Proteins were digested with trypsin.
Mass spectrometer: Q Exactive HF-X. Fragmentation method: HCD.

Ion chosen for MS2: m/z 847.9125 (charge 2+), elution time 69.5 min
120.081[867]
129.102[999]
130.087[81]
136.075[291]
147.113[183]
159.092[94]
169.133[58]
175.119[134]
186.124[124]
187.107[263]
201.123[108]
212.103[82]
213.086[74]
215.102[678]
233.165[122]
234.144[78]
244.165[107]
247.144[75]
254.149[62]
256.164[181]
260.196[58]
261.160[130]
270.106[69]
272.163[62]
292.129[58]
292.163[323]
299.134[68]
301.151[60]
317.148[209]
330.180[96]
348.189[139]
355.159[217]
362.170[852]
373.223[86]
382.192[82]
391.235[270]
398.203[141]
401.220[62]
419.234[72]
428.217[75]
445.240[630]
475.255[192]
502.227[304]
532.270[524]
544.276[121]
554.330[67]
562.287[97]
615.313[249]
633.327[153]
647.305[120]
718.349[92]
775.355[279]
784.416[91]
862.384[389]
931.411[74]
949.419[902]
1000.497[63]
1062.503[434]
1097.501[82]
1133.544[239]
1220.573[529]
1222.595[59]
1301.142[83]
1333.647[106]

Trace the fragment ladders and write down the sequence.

The precursor is at m/z 847.9125, its charge is 2+, and its neutral mass is 1693.810 Da.

The y series is read from the C-terminus and starts from water plus a proton (19.018):
y1 147.113: +128.095 = K
y2 234.144: +87.031 = S
y3 348.189: +114.045 = N
y4 445.240: +97.051 = P
y5 532.270: +87.030 = S
y6 647.305: +115.035 = D
y ion 775.355: +128.050 = a gap (could be Q, or A + G, in either order)
y ion 862.384: +87.029 = S
y ion 949.419: +87.035 = S
y ion 1062.503: +113.084 = L/I
y ion 1133.544: +71.041 = A
y ion 1220.573: +87.029 = S
y ion 1333.647: +113.074 = L/I
Gap from the last y ion to MH+: 361.17 = a stretch that the mass alone does not identify

Reading from the N-terminal end, the b series starts at a proton (1.007):
b2 215.102: +214.095 = a gap (could be D + V, in either order)
b3 362.170: +147.068 = F
b4 475.255: +113.085 = L/I
b5 562.287: +87.032 = S
b6 633.327: +71.040 = A

The steps fix (214.095 Da)FLSALSS(128.050 Da)DSPNSK, where a mass stands for residues that they leave open. L = Leu or Ile.

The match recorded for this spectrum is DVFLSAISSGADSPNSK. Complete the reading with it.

214.095 = DV (calculated 214.095)
128.050 = GA (calculated 128.059)
Whole peptide: calculated 1693.816 Da, measured 1693.810.

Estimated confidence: high
Marked peaks: y1-H2O 129.102 | y10 949.419 | F immonium 120.081 | b3 362.170 | b2 215.102 | y4 445.240 | y13 1220.573 | y5 532.270 | y11 1062.503 | y9 862.384 | y8 775.355 | a2 187.107 | b6-H2O 615.313 | y12 1133.544 | b4 475.255 | y1 147.113 | b6 633.327 | y3 348.189 | internal FL 261.160 | internal FL-CO 233.165 | b5-H2O 544.276 | y6 647.305 | internal LS 201.123 | y14 1333.647 | b5 562.287 | y3-H2O 330.180 | internal PN 212.103 | y1-NH3 130.087 | y2 234.144 | y4-NH3 428.217 | internal VF 247.144 | y10-H2O 931.411 | internal SPN 299.134 | internal LSA 272.163 | internal LSA-H2O 254.149